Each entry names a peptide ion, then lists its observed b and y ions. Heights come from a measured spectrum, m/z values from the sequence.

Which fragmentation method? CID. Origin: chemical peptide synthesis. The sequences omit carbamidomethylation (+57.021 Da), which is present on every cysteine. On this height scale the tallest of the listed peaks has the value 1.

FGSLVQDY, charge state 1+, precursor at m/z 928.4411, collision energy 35
(292.1292, 0.04) "b3+"
(405.2133, 0.11) "b4+"
(425.1667, 0.34) "y3+"
(504.2816, 0.51) "b5+"
(524.2351, 0.19) "y4+"
(632.3402, 0.48) "b6+"
(637.3192, 0.06) "y5+"
(724.3512, 0.06) "y6+"
(747.3672, 1.00) "b7+"
(781.3727, 0.01) "y7+"

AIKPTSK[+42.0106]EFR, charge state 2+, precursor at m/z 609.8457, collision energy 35
(313.2234, 0.01) "b3+"
(322.1874, 0.05) "y2+"
(453.7376, 0.04) "y7++"
(517.7851, 0.49) "y8++"
(574.3271, 0.01) "y9++"
(621.3355, 0.01) "y4+"
(708.3675, 0.02) "y5+"
(809.4152, 0.03) "y6+"
(897.5040, 0.04) "b8+"
(906.4680, 1.00) "y7+"
(1034.5629, 0.04) "y8+"

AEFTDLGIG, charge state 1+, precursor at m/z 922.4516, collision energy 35
(564.2300, 0.03) "b5+"
(575.3035, 0.02) "y6+"
(677.3141, 0.15) "b6+"
(722.3719, 0.05) "y7+"
(734.3356, 0.21) "b7+"
(847.4196, 1.00) "b8+"
(851.4146, 0.02) "y8+"

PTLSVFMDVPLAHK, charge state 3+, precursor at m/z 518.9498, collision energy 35
(199.1077, 0.05) "b2+"
(283.1765, 0.18) "y5++"
(284.1717, 0.03) "y2+"
(312.1918, 0.02) "b3+"
(332.7107, 0.19) "y6++"
(355.2088, 0.03) "y3+"
(390.2242, 0.05) "y7++"
(399.2238, 0.02) "b4+"
(455.7444, 0.09) "y8++"
(468.2929, 0.04) "y4+"
(498.2922, 0.13) "b5+"
(529.2786, 0.04) "y9++"
(565.3456, 1.00) "y5+"
(578.8128, 0.02) "y10++"
(622.3288, 0.11) "y11++"
(645.3607, 0.23) "b6+"
(664.4141, 0.10) "y6+"
(678.8708, 0.22) "y12++"
(704.8683, 0.07) "b13++"
(729.3947, 0.19) "y13++"
(776.4011, 0.03) "b7+"
(779.4410, 0.18) "y7+"
(891.4280, 0.45) "b8+"
(910.4815, 0.05) "y8+"
(990.4965, 0.03) "b9+"
(1057.5499, 0.02) "y9+"